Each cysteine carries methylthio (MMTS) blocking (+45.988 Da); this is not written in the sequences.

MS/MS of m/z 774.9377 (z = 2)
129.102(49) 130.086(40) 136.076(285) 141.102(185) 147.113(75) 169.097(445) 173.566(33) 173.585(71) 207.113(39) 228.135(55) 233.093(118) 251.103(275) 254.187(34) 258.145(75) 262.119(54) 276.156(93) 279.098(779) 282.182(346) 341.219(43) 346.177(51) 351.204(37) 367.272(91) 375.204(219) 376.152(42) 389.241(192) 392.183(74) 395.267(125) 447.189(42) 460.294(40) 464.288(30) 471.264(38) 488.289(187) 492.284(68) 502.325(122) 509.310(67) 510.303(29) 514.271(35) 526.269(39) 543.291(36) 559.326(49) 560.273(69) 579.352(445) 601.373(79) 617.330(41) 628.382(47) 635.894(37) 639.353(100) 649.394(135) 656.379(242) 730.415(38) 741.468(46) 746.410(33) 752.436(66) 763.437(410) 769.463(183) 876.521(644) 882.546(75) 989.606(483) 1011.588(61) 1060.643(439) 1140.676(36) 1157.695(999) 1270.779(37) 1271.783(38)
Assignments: 129.102 y1-H2O; 130.086 y1-NH3; 136.076 Y immonium; 141.102 internal-PA-CO; 147.113 y1; 169.097 internal-PA; 228.135 internal-IN; 251.103 a2; 258.145 y2-H2O; 262.119 internal-NF; 276.156 y2; 279.098 b2; 282.182 internal-LPA; 341.219 internal-IIN; 375.204 internal-INF; 389.241 y3; 392.183 b3; 395.267 internal-LPAI; 488.289 internal-IINF; 502.325 y4; 509.310 internal-PAIIN; 560.273 b5; 579.352 y10²⁺; 635.894 y11²⁺; 649.394 y5; 656.379 internal-PAIINF; 746.410 y6-NH3; 763.437 y6; 876.521 y7; 989.606 y8; 1060.643 y9; 1140.676 y10-NH3; 1157.695 y10; 1270.779 y11; 1271.783 y11+i
Plausible peptides:
1. YDLPAIINFILEK (firm)
Molecular formula: C75H117N15O20
Calculated monoisotopic mass: 1547.8599 Da
Intensity explained: 83%
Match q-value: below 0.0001
Organism: Mus musculus
Neutral mass: 1547.861 Da
Order not shown by the fragments: Y1-D2

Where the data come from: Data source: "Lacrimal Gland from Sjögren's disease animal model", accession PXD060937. This sample is of Mus musculus origin. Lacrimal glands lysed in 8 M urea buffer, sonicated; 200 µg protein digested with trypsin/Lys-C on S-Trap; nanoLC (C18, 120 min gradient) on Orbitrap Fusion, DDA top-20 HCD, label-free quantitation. Conditions of this sample: material: lacrimal gland; strain: NOR/LtJ (NOD-derived); health: Sjögren's disease model (dry eye); time: 38 weeks of age; extract: urea lysate, S-Trap tryptic digest. enzyme=trypsin. Instrument used: Orbitrap Fusion ETD. Fragmentation used: HCD.